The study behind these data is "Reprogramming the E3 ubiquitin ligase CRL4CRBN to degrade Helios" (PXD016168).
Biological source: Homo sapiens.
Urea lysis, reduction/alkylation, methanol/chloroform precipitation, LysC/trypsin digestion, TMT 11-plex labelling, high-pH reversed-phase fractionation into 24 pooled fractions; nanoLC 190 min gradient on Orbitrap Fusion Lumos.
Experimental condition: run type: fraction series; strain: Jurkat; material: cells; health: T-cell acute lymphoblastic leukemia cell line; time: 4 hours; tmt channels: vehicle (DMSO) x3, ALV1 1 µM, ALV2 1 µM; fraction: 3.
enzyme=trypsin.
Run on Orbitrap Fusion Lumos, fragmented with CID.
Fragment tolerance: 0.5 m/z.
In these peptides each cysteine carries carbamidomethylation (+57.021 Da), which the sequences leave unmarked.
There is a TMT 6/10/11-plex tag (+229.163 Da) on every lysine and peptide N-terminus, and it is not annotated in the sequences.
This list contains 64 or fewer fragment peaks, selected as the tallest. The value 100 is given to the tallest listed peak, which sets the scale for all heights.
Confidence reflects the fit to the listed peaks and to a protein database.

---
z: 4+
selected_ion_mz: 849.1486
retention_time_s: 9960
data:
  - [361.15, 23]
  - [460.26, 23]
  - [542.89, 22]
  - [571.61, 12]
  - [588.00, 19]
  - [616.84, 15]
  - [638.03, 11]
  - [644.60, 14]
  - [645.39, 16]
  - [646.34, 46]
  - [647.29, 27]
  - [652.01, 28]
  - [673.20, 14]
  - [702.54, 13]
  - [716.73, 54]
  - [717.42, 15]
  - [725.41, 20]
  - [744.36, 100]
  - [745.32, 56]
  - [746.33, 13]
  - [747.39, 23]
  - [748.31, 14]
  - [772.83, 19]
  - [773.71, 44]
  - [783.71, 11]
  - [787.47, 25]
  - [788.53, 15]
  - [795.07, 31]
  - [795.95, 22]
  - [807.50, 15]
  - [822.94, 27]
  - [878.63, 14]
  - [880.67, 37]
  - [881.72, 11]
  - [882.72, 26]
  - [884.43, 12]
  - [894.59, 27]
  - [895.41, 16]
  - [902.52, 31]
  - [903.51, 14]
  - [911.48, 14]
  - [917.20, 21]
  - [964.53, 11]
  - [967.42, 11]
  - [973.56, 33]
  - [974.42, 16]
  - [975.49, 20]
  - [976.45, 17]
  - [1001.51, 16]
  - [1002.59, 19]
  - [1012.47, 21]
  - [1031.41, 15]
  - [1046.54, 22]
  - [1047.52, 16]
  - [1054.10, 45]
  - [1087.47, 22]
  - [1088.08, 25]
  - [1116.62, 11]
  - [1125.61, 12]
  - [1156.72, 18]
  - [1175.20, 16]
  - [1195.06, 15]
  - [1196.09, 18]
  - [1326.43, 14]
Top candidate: DPCAAPNEGFCSAGVQTEAGVADLTWVGER
Reliability: very likely
Also possible: none
Elemental formula: C141[13C]4H222N39[15N]O50S2
Calculated mass: 3392.5604 Da
Precursor mass error: +1.4 ppm
Matched intensity: 29%
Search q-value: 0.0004
Taxon: Homo sapiens
Residues whose order the peaks leave open: D1-A5, P6-C11, S12-A13, G14-V21, D23-L24, G28-R30
Peak identities:
744.36 b5
745.32 b5 isotope
646.34 y5
973.56 y19++
894.59 y17++
361.15 y3
460.26 y4
747.39 y6
1046.54 y9
1087.47 b19-H2O++
975.49 y8
1047.52 y9 isotope